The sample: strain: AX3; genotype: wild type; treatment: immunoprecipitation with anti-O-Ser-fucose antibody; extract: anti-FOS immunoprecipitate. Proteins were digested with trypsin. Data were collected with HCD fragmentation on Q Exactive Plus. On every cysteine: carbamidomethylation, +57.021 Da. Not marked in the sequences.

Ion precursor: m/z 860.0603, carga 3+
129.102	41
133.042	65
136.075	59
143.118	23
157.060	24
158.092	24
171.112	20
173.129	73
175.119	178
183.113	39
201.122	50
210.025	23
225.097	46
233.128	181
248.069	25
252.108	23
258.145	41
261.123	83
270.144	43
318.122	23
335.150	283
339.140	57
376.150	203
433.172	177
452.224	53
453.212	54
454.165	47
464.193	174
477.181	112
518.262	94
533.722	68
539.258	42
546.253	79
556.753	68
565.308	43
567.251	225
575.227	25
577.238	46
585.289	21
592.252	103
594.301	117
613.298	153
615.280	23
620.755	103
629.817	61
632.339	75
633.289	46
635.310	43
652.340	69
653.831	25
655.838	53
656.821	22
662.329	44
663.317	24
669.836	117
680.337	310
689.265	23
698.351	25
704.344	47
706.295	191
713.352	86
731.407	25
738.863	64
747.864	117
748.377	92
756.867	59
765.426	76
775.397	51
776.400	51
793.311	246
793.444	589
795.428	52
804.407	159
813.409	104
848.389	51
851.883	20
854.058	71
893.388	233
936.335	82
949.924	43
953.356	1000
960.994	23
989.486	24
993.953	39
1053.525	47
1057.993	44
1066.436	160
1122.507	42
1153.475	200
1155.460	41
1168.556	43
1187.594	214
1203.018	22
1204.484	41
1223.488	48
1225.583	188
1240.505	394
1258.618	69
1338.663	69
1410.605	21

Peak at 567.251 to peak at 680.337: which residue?
A gap of 113.086 fits leucine or isoleucine (L/I), residue mass 113.084.

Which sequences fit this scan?
LDSHNLLPYDGISSICSNQECR [very strong, 99%]

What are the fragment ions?
m/z 175.12: y_1+
m/z 335.15: y_2+
m/z 464.19: y_3+
m/z 592.25: y_4+
m/z 706.30: y_5+
m/z 793.31: y_6+
m/z 953.36: y_7+
m/z 477.18: y_7++
m/z 1066.44: y_8+
m/z 533.72: y_8++
m/z 1153.48: y_9+
m/z 577.24: y_9++
m/z 1240.51: y_10+
m/z 620.76: y_10++
m/z 1410.61: y_12+
m/z 893.39: y_15++
m/z 949.92: y_16++
m/z 453.21: b_4+
m/z 567.25: b_5+
m/z 680.34: b_6+
m/z 1053.53: b_9+
m/z 1168.56: b_10+
m/z 1225.58: b_11+
m/z 613.30: b_11++
m/z 1338.66: b_12+
m/z 669.84: b_12++
m/z 713.35: b_13++
m/z 756.87: b_14++
m/z 813.41: b_15++
m/z 993.95: b_18++
m/z 1057.99: b_19++
m/z 1122.51: b_20++
m/z 158.09: y_1-NH3+
m/z 318.12: y_2-NH3+
m/z 575.23: y_4-NH3+
m/z 689.27: y_5-NH3+
m/z 936.34: y_7-NH3+
m/z 1223.49: y_10-NH3+
m/z 662.33: b_6-H2O+
m/z 663.32: b_6-NH3+
m/z 775.40: b_7-H2O+
m/z 776.40: b_7-NH3+
m/z 518.26: b_9-H2O++
m/z 704.34: b_13-H2O++
m/z 747.86: b_14-H2O++
m/z 804.41: b_15-H2O++
m/z 201.12: a_2+
m/z 539.26: a_5+
m/z 652.34: a_6+
m/z 854.06: precursor-H2O+++
m/z 143.12: int. GI-CO
m/z 171.11: int. GI
m/z 225.10: int. SH
m/z 233.13: int. PY-CO
m/z 248.07: int. CS
m/z 252.11: int. HN
m/z 258.15: int. GIS
m/z 261.12: int. PY
m/z 339.14: int. SHN
m/z 376.15: int. PYD
m/z 433.17: int. PYDG
m/z 452.22: int. SHNL
m/z 454.17: int. DSHN
m/z 546.25: int. PYDGI
m/z 633.29: int. PYDGIS
m/z 133.04: imm C(cam)
m/z 136.08: imm Y

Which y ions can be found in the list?
y1, y2, y3, y4, y5, y6, y7, y8, y9, y10, y12, y15 and y16.

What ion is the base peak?
Peak at m/z 953.356, assigned y_7+: the last 7 residues (CSNQECR), charge 1+.

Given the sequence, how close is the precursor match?
Taking 860.0602 as the calculated m/z, the error equals +0.1 ppm.

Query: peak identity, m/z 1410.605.
The peak at m/z 1410.605 is assigned to y_12+, which represents the last 12 residues (GISSICSNQECR), charge 1+.